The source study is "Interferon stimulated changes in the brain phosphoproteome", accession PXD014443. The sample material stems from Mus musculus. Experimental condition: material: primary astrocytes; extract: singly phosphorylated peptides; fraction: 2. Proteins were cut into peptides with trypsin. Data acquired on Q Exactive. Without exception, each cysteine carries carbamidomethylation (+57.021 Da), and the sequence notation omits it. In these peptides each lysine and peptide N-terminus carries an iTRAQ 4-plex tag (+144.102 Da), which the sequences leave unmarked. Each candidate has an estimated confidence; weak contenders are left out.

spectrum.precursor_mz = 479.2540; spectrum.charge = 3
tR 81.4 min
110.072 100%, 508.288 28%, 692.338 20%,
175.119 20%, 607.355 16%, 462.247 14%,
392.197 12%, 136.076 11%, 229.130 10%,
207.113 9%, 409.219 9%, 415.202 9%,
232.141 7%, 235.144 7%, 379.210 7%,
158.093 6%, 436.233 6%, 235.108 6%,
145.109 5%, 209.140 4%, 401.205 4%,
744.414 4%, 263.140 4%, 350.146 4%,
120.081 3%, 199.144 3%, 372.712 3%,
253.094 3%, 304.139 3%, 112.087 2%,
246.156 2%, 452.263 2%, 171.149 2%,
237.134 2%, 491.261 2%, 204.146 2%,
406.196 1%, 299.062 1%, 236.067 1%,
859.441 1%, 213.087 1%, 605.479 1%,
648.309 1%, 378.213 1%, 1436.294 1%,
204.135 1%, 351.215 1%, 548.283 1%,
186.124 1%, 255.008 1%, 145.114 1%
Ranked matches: {"SFTPDHVVYAR": "99%"}
Elemental formula: C63[13C]3H98N17[15N]O18
Theoretical neutral mass: 1434.7377 Da
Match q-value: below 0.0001
Protein: Caveolae-associated protein 1 (Cavin1, O54724)
Residues: 302-312
Order taken from the database: T3-P4
Fragment assignments:
mz,ion
110.072,Imm-H
508.288,y4
692.338,b5
175.119,y1
607.355,y5
462.247,b3-H2O
392.197,y3-NH3
136.076,Imm-Y
229.130,y2-NH3
207.113,internal YA-CO
409.219,y3
415.202,b6^2
232.141,b1
235.144,internal VY-CO
379.210,b2
158.093,y1-NH3
235.108,internal YA
145.109,intact tag
209.140,internal HV-CO
744.414,y6
263.140,internal VY
350.146,internal PDH
120.081,Imm-F
199.144,internal VV
372.712,y6^2
253.094,internal DH
112.087,Imm-R-NH3
246.156,y2
452.263,a3
171.149,internal VV-CO
237.134,internal HV
491.261,y4-NH3
204.146,a1
406.196,b6-H2O^2
859.441,y7
213.087,internal PD
351.215,a2
548.283,internal PDHVV